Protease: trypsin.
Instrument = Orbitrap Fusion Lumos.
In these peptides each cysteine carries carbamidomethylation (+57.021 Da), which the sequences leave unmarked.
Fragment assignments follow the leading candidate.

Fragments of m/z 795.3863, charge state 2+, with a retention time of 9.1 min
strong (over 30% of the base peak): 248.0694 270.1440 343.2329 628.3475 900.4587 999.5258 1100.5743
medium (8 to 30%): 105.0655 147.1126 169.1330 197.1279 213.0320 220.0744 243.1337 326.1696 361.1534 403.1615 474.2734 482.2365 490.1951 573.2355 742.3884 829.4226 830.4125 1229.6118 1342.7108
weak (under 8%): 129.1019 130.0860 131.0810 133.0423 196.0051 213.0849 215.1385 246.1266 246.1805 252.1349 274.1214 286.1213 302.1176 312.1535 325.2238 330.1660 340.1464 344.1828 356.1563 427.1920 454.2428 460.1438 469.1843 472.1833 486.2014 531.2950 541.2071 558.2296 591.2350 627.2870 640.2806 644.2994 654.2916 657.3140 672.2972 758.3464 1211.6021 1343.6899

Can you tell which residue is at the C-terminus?
Lysine (K).

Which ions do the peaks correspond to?
147.1126 (y1 +K) | 246.1805 (y2 +V) | 343.2329 (y3 +P) | 474.2734 (y4 +M) | 531.2950 (y5 +G) | 628.3475 (y6 +P) | 742.3884 (y7 +N) | 829.4226 (y8 +S) | 900.4587 (y9 +A) | 999.5258 (y10 +V) | 1100.5743 (y11 +T) | 1229.6118 (y12 +E) | 1342.7108 (y13 +L) | 248.0694 (b2 +SC) | 361.1534 (b3 +L) | 490.1951 (b4 +E) | 129.1019 (y1-H2O) | 130.0860 (y1-NH3) | 325.2238 (y3-H2O) | 1211.6021 (y12-H2O) | 472.1833 (b4-H2O) | 573.2355 (b5-H2O) | 672.2972 (b6-H2O) | 220.0744 (a2) | 169.1330 (int PV-CO) | 197.1279 (int PV) | 215.1385 (int LE-CO) | 243.1337 (int LE) | 246.1266 (int CL-CO) | 274.1214 (int CL) | 286.1213 (int PGM) | 312.1535 (int ETV-H2O) | 326.1696 (int LET-H2O) | 330.1660 (int ETV) | 344.1828 (int LET) | 356.1563 (int SNPG) | 403.1615 (int CLE) | 133.0423 (C(cam) immonium)

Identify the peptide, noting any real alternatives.
SCLETVASNPGMPVK (0.99)

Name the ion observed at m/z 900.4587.
m/z 900.4587: y9, the last 9 residues (ASNPGMPVK), charge 1+.